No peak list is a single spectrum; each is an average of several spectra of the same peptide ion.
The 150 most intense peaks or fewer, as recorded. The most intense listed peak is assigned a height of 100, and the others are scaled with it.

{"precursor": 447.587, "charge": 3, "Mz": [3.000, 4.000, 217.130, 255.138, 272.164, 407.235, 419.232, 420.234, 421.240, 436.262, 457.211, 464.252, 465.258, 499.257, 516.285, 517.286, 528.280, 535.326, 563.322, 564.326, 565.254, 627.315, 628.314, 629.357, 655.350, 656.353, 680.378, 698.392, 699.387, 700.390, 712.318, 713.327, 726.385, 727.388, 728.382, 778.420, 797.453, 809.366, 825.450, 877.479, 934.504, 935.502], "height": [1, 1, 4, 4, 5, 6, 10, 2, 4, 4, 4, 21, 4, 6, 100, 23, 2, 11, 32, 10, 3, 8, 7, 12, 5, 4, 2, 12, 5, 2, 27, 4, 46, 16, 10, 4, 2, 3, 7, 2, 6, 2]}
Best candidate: VAVHGVYVPFPR
Conf.: 99%
Modified residues: none
Backbone bonds with an ion: 7 of 11
Explained peaks: 272.164 -> y2 +PR, 419.232 -> y3 +F, 516.285 -> y4 +P, 778.420 -> y6 +YV, 877.479 -> y7 +V, 934.504 -> y8 +G, 407.235 -> b4, 464.252 -> b5 +G, 563.322 -> b6 +V, 726.385 -> b7 +Y, 825.450 -> b8 +V, 255.138 -> y2-NH3, 499.257 -> y4-NH3, 436.262 -> a5, 535.326 -> a6, 698.392 -> a7, 797.453 -> a8, 457.211 -> int. HGVY, 420.234 -> y3 13C, 465.258 -> b5 13C, 517.286 -> y4 13C, 564.326 -> b6 13C, 699.387 -> a7 13C, 700.390 -> a7 13C2, 727.388 -> b7 13C, 728.382 -> b7 13C2, 935.502 -> y8 13C

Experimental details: Taxon: Zea mays. Fragmentation mode: CID.